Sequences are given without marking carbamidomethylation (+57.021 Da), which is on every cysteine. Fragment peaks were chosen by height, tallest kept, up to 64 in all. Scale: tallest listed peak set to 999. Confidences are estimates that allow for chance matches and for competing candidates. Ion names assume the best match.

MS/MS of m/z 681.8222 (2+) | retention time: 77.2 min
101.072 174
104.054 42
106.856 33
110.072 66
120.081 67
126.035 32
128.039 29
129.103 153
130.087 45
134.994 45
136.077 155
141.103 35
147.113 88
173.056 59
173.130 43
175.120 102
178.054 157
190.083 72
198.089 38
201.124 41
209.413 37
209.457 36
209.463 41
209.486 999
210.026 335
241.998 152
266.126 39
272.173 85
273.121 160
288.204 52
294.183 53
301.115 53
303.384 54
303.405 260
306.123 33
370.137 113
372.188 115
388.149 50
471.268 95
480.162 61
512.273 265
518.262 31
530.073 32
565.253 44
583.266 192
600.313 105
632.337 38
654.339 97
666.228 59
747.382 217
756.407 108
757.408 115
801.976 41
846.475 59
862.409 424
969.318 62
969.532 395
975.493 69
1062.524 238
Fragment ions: y1 (175.120), y2 (272.173), y4 (471.268), y5 (600.313), y6 (747.382), y7 (862.409), y8 (975.493), y9 (1062.524), b2 (173.056), b3 (301.115), b4 (388.149), b4-H2O (370.137), a3 (273.121), imm(Q) (101.072), imm(F) (120.081)
First choice: DGQSIDFEAQPR
Assignment confidence: very high
Theoretical neutral mass: 1361.6212 Da
Intensity explained: 29%
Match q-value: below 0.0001

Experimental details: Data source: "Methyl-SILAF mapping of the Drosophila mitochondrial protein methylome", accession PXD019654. Source organism: Drosophila melanogaster. enzyme=trypsin. The spectra were recorded with HCD fragmentation.